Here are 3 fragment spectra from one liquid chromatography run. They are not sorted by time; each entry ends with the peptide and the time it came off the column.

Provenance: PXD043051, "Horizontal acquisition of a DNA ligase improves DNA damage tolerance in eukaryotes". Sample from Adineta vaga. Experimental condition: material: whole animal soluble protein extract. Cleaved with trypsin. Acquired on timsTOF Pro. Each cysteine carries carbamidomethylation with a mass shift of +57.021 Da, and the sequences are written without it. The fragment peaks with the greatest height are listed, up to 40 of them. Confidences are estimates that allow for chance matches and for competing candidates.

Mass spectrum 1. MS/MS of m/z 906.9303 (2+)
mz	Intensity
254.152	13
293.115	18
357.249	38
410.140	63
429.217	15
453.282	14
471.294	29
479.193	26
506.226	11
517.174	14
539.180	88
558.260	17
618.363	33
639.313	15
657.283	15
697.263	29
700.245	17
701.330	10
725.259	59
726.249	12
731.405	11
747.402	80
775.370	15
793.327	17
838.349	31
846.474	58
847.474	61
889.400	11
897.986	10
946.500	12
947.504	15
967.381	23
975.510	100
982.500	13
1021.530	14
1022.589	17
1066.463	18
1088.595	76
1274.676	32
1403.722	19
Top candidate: N(deam)MYEWLEVEFNPLK
Certainty: very strong
Interpreted peaks:
- 357.249: y3
- 471.294: y4
- 618.363: y5
- 747.402: y6
- 846.474: y7
- 975.510: y8
- 1088.595: y9
- 1274.676: y10
- 1403.722: y11
- 410.140: b3
- 539.180: b4
- 725.259: b5
- 838.349: b6
- 967.381: b7
- 1066.463: b8
- 453.282: y4-H2O
- 775.370: y12-NH3^2
- 697.263: a5
- 293.115: internal YE
- 479.193: internal YEW
- 847.474: y7 isotope
Eluted at 97.7 min

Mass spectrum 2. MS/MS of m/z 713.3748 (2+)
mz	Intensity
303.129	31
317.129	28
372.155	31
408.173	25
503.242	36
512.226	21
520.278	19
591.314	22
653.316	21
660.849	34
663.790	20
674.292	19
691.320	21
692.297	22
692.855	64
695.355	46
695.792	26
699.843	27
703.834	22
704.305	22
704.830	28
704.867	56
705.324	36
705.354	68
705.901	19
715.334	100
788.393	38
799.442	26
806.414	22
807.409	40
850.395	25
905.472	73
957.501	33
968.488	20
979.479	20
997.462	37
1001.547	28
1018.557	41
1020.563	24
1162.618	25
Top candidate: KDLYANTVLSGGTS
Certainty: strong
Interpreted peaks:
- 408.173: y5
- 520.278: b4
- 591.314: b5
- 705.354: b6
- 806.414: b7
- 905.472: b8
- 1018.557: b9
- 1162.618: b11
- 660.849: b13^2
- 303.129: y4-H2O
- 788.393: b7-H2O
Eluted at 42.9 min

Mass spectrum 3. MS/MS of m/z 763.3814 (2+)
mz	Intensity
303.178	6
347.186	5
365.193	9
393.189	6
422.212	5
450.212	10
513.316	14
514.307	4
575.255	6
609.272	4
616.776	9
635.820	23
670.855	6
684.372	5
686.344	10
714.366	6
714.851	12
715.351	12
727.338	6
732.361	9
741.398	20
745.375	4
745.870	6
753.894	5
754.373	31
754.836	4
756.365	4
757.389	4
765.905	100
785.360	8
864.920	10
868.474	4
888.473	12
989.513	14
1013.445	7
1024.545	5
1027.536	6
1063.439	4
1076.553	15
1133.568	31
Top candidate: PGTHGSTFGGNPLGAR
Certainty: very strong
Interpreted peaks:
- 303.178: y3
- 513.316: y5
- 684.372: y7
- 741.398: y8
- 888.473: y9
- 989.513: y10
- 1076.553: y11
- 1133.568: y12
- 635.820: y13^2
- 686.344: y14^2
- 714.851: y15^2
- 393.189: b4
- 450.212: b5
- 785.360: b8
- 1013.445: b11
- 365.193: a4
- 754.373: p-H2O^2
- 715.351: y15^2 isotope
Eluted at 42.5 min